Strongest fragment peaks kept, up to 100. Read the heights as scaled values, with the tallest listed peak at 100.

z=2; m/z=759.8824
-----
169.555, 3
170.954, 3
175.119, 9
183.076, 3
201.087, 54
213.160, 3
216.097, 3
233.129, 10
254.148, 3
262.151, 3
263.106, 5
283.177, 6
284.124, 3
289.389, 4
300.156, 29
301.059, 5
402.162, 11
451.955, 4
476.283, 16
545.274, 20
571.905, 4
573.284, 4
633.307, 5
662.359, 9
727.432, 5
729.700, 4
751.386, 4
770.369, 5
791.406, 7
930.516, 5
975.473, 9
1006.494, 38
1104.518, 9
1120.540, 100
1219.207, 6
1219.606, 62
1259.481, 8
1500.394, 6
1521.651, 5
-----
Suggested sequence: EAVVNSQEWTLSR 99%
Modifications: none
Chemical formula: C65H103N19O23
Calculated mass: 1517.7474 Da
Error: +1.9 ppm
Bonds covered: 9 of 12
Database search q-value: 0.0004
Protein match: Arf-GAP with GTPase, ANK repeat and PH domain-containing protein 2 (Agap2, A0A5F8MPB7)
Residues: 54-66
Taxon: Mus musculus
Order not shown by the fragments: E1-A2, S6-Q7, T10-L11
Assigned peaks: 175.119 (y_1+), 262.151 (y_2+), 476.283 (y_4+), 662.359 (y_5+), 791.406 (y_6+), 1006.494 (y_8+), 1120.540 (y_9+), 1219.606 (y_10+), 201.087 (b_2+), 300.156 (b_3+), 183.076 (b_2-H2O+), 216.097 (int SQ)

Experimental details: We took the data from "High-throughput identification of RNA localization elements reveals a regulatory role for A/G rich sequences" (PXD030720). The sample was obtained from Mus musculus. The sample: material: RNA pull-down eluate from differentiated neuronal cell lysate; extract: desthiobiotinylated RNA affinity purification. Proteolysis was carried out with trypsin. Spectrometer: Q Exactive HF. Charge deconvolution was applied to those fragments whose charge was readable.